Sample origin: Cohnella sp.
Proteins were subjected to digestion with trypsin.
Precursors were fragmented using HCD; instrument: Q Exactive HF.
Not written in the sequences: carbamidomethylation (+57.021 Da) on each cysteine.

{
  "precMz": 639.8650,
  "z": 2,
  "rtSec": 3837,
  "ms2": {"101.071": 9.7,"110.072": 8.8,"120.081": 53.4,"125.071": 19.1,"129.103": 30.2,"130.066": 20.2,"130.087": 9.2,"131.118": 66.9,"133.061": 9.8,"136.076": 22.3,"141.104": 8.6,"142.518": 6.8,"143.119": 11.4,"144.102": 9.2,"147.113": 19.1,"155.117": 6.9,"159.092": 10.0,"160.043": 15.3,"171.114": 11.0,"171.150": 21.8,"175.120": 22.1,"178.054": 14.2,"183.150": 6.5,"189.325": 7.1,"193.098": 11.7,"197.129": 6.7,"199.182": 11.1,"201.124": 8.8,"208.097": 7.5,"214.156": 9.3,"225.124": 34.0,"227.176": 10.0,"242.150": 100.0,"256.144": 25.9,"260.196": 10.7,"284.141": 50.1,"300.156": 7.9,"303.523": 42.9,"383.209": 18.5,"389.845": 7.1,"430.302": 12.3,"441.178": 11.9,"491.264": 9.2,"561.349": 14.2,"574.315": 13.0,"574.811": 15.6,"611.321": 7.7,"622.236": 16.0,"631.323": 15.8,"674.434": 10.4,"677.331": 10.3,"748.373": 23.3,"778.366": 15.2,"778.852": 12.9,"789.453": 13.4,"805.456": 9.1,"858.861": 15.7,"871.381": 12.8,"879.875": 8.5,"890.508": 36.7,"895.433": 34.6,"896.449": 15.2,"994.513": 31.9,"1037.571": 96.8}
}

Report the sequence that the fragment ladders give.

For the precursor at m/z 639.8650 in charge state 2+, the neutral mass is 1277.715 Da.

The y ladder begins at 19.018 (water plus a proton) and is read from the C-terminus:
y1 147.113: +128.095 = K
y2 260.196: +113.083 = L/I
y4 430.302: +170.106 = a gap consistent with A + V, or G + L/I
y5 561.349: +131.047 = M
y6 674.434: +113.085 = L/I
y7 789.453: +115.019 = D
y8 890.508: +101.055 = T
y9 1037.571: +147.063 = F
MH+ exceeds the last y ion by 241.15, corresponding to a gap consistent with L/I + Q

That gives {241.15}FTDLM{170.106}LK; these steps do not settle the rest. Leu and Ile weigh the same, so both are written L.

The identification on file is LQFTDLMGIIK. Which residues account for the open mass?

241.15: LQ, 241.143 by calculation
170.106: GI, 170.106 by calculation
Its calculated mass is 1277.705 Da, and the precursor gives 1277.715.

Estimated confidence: 99%
Annotation: imm. Q 101.07, imm. F 120.08, y1-H2O 129.10, y1-NH3 130.09, y1 147.11, a2 214.16, b2-NH3 225.12, b2 242.15, y2 260.20, y4 430.30, y5 561.35, y10-H2O²⁺ 574.32, y10-NH3²⁺ 574.81, y6 674.43, y7 789.45, y8 890.51, y9 1037.57